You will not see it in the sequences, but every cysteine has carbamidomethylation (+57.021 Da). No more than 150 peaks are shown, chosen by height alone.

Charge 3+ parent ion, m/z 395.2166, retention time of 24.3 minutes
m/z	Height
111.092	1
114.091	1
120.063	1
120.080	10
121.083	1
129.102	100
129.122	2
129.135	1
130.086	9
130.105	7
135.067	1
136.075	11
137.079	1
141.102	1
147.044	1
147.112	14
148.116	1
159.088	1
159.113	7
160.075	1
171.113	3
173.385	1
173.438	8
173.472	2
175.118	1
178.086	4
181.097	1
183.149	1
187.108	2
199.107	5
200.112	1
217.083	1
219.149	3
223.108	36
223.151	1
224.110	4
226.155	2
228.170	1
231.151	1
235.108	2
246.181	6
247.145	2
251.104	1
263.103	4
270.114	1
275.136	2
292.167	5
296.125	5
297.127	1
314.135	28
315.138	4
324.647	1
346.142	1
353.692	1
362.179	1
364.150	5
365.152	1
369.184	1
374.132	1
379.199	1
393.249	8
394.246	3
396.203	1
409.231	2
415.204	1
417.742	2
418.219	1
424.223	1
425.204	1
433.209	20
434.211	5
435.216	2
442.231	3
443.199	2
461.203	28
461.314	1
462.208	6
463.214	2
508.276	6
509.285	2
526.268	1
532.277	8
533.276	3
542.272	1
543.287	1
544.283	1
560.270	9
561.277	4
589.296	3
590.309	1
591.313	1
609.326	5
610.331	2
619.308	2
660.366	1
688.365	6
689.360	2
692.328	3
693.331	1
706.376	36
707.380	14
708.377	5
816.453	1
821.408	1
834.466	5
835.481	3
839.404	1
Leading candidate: VSYKPTDFVK
Conf.: confident
Calculated monoisotopic mass: 1182.6285 Da
Bond coverage: 8 of 9
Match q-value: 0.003
Protein's organism: Fusobacterium nucleatum
Stretches of unproven order: V1-S2
Ion assignments: 120.080 [imm(F)], 121.083 [imm(F) 13C], 129.102 [y(1)-H2O], 130.086 [y(1)-NH3], 136.075 [imm(Y)], 137.079 [imm(Y) 13C], 147.112 [y(1)], 148.116 [y(1) 13C], 159.113 [a(2)], 187.108 [b(2)], 228.170 [y(2)-H2O], 246.181 [y(2)], 296.125 [PTD-H2O internal], 297.127 [PTD-H2O internal 13C], 314.135 [PTD internal], 315.138 [PTD internal 13C], 346.142 [TDF-H2O internal], 353.692 [y(6)++], 364.150 [TDF internal], 365.152 [TDF internal 13C], 379.199 [SYK internal], 393.249 [y(3)], 417.742 [y(7)++], 442.231 [KPTD internal], 461.203 [PTDF internal], 462.208 [PTDF internal 13C], 463.214 [PTDF internal 13C2], 508.276 [y(4)], 560.270 [PTDFV internal], 561.277 [PTDFV internal 13C], 591.313 [y(5)-H2O], 609.326 [y(5)], 610.331 [y(5) 13C], 688.365 [y(6)-H2O], 706.376 [y(6)], 707.380 [y(6) 13C], 708.377 [y(6) 13C2], 816.453 [y(7)-H2O], 834.466 [y(7)]

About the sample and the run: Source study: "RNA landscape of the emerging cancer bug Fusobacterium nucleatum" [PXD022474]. organism=Fusobacterium nucleatum subsp. nucleatum ATCC 23726. The digestion used trypsin. Fragmentation: HCD; instrument: Orbitrap Fusion.